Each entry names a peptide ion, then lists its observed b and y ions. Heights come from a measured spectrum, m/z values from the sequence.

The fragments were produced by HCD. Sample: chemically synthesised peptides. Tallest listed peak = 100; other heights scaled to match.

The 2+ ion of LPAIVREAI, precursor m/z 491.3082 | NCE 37
132.102 <4> y1, 211.144 <9> b2, 282.181 <10> b3, 434.766 <16> y8^2, 488.283 <7> y4,
587.351 <34> y5, 700.435 <56> y6, 771.472 <100> y7, 868.525 <29> y8

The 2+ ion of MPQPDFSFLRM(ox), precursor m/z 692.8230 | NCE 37
166.053 <5> y1, 229.101 <21> b2, 322.154 <8> y2, 357.159 <66> b3, 435.238 <8> y3,
514.747 <8> y8^2, 582.307 <13> y4, 669.339 <29> y5, 816.407 <37> y6, 931.434 <18> y7,
1028.487 <100> y8, 1156.546 <8> y9, 1253.598 <3> y10

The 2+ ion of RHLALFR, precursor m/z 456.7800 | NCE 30
175.119 <100> y1, 239.648 <5> b4^2, 294.167 <4> b2, 296.190 <5> b5^2, 322.187 <10> y2,
369.724 <4> b6^2, 378.729 <35> y6^2, 407.251 <15> b3, 435.271 <27> y3, 478.288 <21> b4,
506.309 <22> y4, 591.373 <46> b5, 619.393 <42> y5, 738.441 <33> b6, 756.452 <77> y6

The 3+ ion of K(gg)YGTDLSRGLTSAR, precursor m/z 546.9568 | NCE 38
136.074 <4> Y immonium, 175.119 <9> y1, 246.156 <1> y2, 333.188 <2> y3, 406.208 <3> b2,
424.241 <2> y8^2, 434.236 <3> y4, 480.783 <28> y9^2, 538.296 <5> y10^2, 547.320 <1> y5,
588.820 <6> y11^2, 604.341 <9> y6, 617.331 <100> y12^2, 698.863 <74> y13^2

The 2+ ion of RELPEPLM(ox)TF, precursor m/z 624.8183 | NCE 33
166.086 <16> y1, 267.134 <23> y2, 286.151 <5> b2, 361.695 <10> b6^2, 399.235 <15> b3,
414.169 <6> y3, 418.237 <2> b7^2, 491.755 <2> b8^2, 496.288 <5> b4, 624.306 <10> y5,
625.330 <100> b5, 722.383 <4> b6, 835.467 <40> b7, 850.401 <1> y7, 982.503 <15> b8,
1083.550 <2> b9

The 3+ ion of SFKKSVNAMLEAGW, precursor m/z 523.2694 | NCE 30
205.097 <100> y1, 235.108 <11> b2, 262.119 <77> y2, 333.156 <6> y3, 431.743 <3> b8^2,
497.263 <13> b9^2, 553.805 <17> b10^2, 578.330 <2> b5, 618.326 <21> b11^2, 653.845 <7> b12^2,
677.398 <2> b6, 682.356 <8> b13^2, 791.441 <2> b7, 862.478 <5> b8, 993.519 <7> b9,
1106.603 <2> b10

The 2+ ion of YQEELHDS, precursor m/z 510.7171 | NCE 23
106.050 <19> y1, 221.077 <15> y2, 292.129 <77> b2, 358.136 <7> y3, 400.682 <7> b6^2,
421.172 <7> b3, 429.185 <10> y7^2, 458.196 <14> b7^2, 471.220 <10> y4, 550.214 <4> b4,
600.262 <13> y5, 729.305 <100> y6, 800.357 <7> b6, 857.364 <13> y7

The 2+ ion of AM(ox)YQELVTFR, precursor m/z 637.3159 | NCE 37
175.119 <30> y1, 219.080 <70> b2, 322.187 <13> y2, 382.143 <10> b3, 423.235 <39> y3,
510.202 <2> b4, 522.303 <34> y4, 635.388 <51> y5, 639.244 <2> b5, 764.430 <69> y6,
892.489 <54> y7, 1055.552 <100> y8

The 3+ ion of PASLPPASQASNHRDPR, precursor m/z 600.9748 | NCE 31
169.097 <12> b2, 175.119 <6> y1, 256.129 <20> b3, 272.172 <100> y2, 369.213 <6> b4,
668.329 <6> y12^2, 716.856 <41> y13^2, 765.376 <8> b15^2, 773.398 <3> y14^2, 794.402 <2> y6,
816.914 <13> y15^2, 852.432 <8> y16^2

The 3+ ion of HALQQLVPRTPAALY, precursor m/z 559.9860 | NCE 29
182.081 <46> y1, 209.103 <13> b2, 225.627 <1> b4^2, 289.656 <6> b5^2, 295.165 <9> y2,
322.187 <5> b3, 346.198 <5> b6^2, 395.732 <1> b7^2, 450.246 <5> b4, 572.833 <4> b10^2,
578.305 <14> b5, 656.878 <20> b12^2, 691.389 <13> b6, 692.396 <100> b13^2, 748.938 <34> b14^2,
790.457 <10> b7, 888.494 <17> y8

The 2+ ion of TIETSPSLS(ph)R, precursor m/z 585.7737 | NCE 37
175.119 <73> y1, 215.139 <100> b2, 344.182 <15> b3, 639.286 <14> y5, 827.366 <11> y7,
829.430 <8> b8